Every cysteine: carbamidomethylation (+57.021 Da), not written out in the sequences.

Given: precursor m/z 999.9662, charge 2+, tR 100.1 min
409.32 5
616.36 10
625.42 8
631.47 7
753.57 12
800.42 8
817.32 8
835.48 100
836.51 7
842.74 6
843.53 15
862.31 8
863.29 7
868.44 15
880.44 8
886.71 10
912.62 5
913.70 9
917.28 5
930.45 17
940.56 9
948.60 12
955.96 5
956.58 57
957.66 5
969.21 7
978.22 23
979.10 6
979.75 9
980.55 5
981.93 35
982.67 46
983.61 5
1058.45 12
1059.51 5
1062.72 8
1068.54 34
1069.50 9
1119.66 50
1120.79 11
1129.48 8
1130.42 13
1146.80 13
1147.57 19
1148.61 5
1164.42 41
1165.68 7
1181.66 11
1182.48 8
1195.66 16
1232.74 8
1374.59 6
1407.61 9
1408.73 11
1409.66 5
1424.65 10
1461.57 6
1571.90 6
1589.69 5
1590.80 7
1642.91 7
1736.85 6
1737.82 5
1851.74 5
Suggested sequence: TDENCFIGNIPLSEFSR
P(correct): 99%
Molecular formula: C86H131N23O30S | Theoretical neutral mass: 1997.9153 Da | Precursor mass error: +1.3 ppm | Intensity explained: 39% | Observed mass: 1997.918 Da | Residues the ladder does not order: T1-F6, P11-L12, F15-R17
Interpreted peaks: 409.32 y3, 625.42 y5, 835.48 y7, 836.51 y7 M+1, 862.31 b7-H2O, 880.44 b7, 930.45 y8-H2O, 940.56 y16-H2O++, 948.60 y8, 1062.72 y9, 1119.66 y10, 1120.79 y10 M+1, 1147.57 b10-NH3, 1148.61 b10-NH3 M+1, 1164.42 b10, 1232.74 y11, 1374.59 b12, 1461.57 b13, 1590.80 b14

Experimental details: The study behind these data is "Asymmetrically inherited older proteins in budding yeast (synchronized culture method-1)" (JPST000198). Species sampled: Saccharomyces cerevisiae. Sample conditions: material: daughter cells; treatment: alpha-factor synchronization; time: one cell cycle after G1 release; fraction: fraction 2. Enzyme used for proteolysis: trypsin. The mass spectrometer was LTQ Orbitrap. Expect fragment mass errors of up to 0.5 m/z.